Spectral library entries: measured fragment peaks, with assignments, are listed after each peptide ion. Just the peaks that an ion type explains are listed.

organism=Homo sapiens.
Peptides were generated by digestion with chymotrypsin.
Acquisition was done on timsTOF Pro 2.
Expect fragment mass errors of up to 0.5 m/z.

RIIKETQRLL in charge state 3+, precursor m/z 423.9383
- m/z:242.23; ab:5; label:a2
- m/z:270.22; ab:18; label:b2
- m/z:311.74; ab:10; label:b5-H2O++
- m/z:320.74; ab:11; label:b5++
- m/z:355.31; ab:36; label:a3
- m/z:380.27; ab:10; label:y6++
- m/z:383.31; ab:34; label:b3
- m/z:401.31; ab:11; label:y3
- m/z:418.30; ab:24; label:parent-H2O+++
- m/z:511.40; ab:43; label:b4
- m/z:529.37; ab:44; label:y4
- m/z:530.31; ab:5; label:y4 isotope
- m/z:569.88; ab:5; label:b9++
- m/z:630.41; ab:100; label:y5
- m/z:631.42; ab:31; label:y5 isotope
- m/z:640.43; ab:8; label:b5
- m/z:741.44; ab:12; label:b6
- m/z:759.44; ab:44; label:y6
- m/z:760.45; ab:15; label:y6 isotope
- m/z:887.54; ab:7; label:y7
ID confidence: 99%

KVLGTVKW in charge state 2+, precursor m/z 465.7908
- m/z:228.21; ab:6; label:b2
- m/z:333.22; ab:27; label:y2
- m/z:341.28; ab:4; label:b3
- m/z:343.27; ab:11; label:y6-H2O++
- m/z:398.31; ab:4; label:b4
- m/z:432.29; ab:5; label:y3
- m/z:482.32; ab:5; label:b5-NH3
- m/z:499.34; ab:31; label:b5
- m/z:500.33; ab:9; label:b5 isotope
- m/z:570.42; ab:16; label:a6
- m/z:572.31; ab:11; label:y5-H2O
- m/z:580.41; ab:19; label:b6-H2O
- m/z:590.35; ab:37; label:y5
- m/z:591.35; ab:12; label:y5 isotope
- m/z:598.41; ab:48; label:b6
- m/z:599.41; ab:13; label:b6 isotope
- m/z:685.42; ab:23; label:y6-H2O
- m/z:703.43; ab:100; label:y6
- m/z:704.43; ab:48; label:y6 isotope
- m/z:726.50; ab:36; label:b7
- m/z:784.48; ab:5; label:y7-H2O
- m/z:802.49; ab:47; label:y7
- m/z:803.49; ab:22; label:y7 isotope
ID confidence: 99%